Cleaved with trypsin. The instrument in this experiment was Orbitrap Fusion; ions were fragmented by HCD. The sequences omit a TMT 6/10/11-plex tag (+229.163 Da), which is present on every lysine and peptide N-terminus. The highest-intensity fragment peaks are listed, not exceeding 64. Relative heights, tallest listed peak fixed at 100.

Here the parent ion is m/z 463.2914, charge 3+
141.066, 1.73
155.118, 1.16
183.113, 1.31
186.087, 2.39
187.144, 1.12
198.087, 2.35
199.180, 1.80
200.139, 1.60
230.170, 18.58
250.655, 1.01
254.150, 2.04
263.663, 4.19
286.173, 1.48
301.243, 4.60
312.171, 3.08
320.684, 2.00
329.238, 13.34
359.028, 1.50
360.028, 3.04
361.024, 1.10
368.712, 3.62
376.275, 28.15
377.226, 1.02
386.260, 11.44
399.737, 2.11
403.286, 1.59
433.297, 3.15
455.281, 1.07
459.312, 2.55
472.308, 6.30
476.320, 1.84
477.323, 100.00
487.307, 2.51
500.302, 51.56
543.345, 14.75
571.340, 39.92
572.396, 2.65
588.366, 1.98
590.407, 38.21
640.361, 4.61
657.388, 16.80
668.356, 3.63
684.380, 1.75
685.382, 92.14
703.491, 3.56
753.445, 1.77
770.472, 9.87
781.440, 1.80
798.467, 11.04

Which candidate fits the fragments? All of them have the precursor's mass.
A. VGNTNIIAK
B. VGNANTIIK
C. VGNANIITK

C. Matches among the b and y ions: 4 for A, 7 for B and 10 for C.

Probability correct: 99%
Peak annotations:
477.323,y2
685.382,b5
500.302,b3
571.340,b4
590.407,y3
376.275,y1
230.170,whole tag
657.388,a5
543.345,a4
329.238,b1
386.260,b2
798.467,b6
770.472,a6
472.308,a3
301.243,a1
668.356,b5-NH3
703.491,y4
572.396,y3-H2O
459.312,y2-H2O
186.087,internal NA
781.440,b6-NH3